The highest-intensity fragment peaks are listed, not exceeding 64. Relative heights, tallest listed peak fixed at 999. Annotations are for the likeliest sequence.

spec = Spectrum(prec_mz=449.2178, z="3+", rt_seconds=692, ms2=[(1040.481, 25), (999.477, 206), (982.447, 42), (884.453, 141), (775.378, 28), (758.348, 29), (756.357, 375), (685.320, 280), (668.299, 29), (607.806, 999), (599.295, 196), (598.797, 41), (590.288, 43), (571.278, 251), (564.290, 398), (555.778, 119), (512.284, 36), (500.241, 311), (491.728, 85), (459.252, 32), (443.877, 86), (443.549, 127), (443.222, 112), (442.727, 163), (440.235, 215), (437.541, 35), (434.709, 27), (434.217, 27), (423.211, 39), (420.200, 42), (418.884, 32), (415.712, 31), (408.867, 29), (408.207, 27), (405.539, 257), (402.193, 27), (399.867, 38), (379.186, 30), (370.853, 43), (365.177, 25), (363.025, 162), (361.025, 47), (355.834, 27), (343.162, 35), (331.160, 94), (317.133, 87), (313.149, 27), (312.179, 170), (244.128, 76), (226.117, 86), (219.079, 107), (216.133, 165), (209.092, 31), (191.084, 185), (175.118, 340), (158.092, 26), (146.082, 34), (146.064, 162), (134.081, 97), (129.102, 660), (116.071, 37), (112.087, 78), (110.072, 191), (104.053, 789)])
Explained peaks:
104.053	immonium M
110.072	immonium H
112.087	immonium R-NH3
158.092	y1-NH3
175.118	y1
191.084	a2
216.133	internal SK
219.079	b2
244.128	internal KD
312.179	y2
313.149	internal SKD-H2O
331.160	internal SKD
343.162	y5 2+
379.186	b7-H2O 2+
405.539	y10 3+
423.211	y3-NH3
434.217	y7-NH3 2+
440.235	y3
442.727	y7 2+
443.222	precursor-H2O 3+
443.549	precursor-NH3 3+
459.252	internal SKDK
491.728	y8-NH3 2+
500.241	y8 2+
555.778	y9-NH3 2+
564.290	y9 2+
571.278	y4
590.288	b5
598.797	y10-H2O 2+
599.295	y10-NH3 2+
607.806	y10 2+
668.299	y5-NH3
685.320	y5
756.357	y6
758.348	b7-NH3
775.378	b7
884.453	y7
982.447	y8-NH3
999.477	y8
Proposed peptides:
#1 MSKDKANMQHR, probability 99%
Mods: none; Chemical formula: C53H92N20O17S2; Calculated monoisotopic mass: 1344.6391 Da; Explained intensity: 78%; Bonds covered: 10 of 10; Protein: Heterogeneous nuclear ribonucleoprotein H (HNRNPH1, P31943); Location: 345-355; Species: Homo sapiens; Neutral mass: 1344.632 Da; Stretches of unproven order: none

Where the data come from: Organism of origin: Homo sapiens. Conditions of this sample: strain: HCC1143; material: cells; extract: HLA class I bound peptides (immunoprecipitation); method: Q Exactive. The method of fragmentation was HCD.